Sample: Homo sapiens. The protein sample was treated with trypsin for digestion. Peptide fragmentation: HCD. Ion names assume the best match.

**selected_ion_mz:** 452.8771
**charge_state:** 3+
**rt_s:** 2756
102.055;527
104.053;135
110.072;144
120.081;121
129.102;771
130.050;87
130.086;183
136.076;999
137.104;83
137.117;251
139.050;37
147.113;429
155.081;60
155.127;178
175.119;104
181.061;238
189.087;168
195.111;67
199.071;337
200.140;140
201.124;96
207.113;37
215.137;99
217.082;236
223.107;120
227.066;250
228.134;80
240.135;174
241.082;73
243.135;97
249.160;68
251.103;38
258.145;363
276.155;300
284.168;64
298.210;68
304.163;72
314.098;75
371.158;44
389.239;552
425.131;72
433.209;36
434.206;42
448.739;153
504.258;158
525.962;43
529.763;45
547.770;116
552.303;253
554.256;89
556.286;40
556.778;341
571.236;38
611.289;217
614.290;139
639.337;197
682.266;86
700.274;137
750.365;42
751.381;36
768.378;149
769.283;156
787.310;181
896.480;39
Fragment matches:
| m/z | ion |
|---|---|
| 147.113 | y_1 |
| 276.155 | y_2 |
| 389.239 | y_3 |
| 552.303 | y_4 |
| 639.337 | y_5 |
| 768.378 | y_6 |
| 896.480 | y_7 |
| 448.739 | y_7^2+ |
| 556.778 | y_9^2+ |
| 614.290 | y_10^2+ |
| 129.102 | y_1-18 |
| 130.086 | y_1-17 |
| 258.145 | y_2-18 |
| 750.365 | y_6-18 |
| 504.258 | y_8-18^2+ |
| 547.770 | y_9-18^2+ |
| 227.066 | b_2-18 |
| 314.098 | b_3-18 |
| 571.236 | b_5-18 |
| 700.274 | b_6-18 |
| 787.310 | b_7-18 |
| 102.055 | a_1 |
| 217.082 | a_2 |
| 215.137 | int. LE-28 |
| 223.107 | int. SY-28 |
| 243.135 | int. LE |
| 251.103 | int. SY |
| 136.076 | imm. Y |
What it could be:
#1 EDSEKESYLEK: 0.99
PTMs: none; Elemental formula: C57H89N13O25; Mass error: +0.2 ppm; Matched intensity: 65%; Bond coverage: 9 of 10; Protein match: Protein C3orf33 (C3orf33, Q6P1S2); Taxon: Homo sapiens; Order taken from the database: S3-E4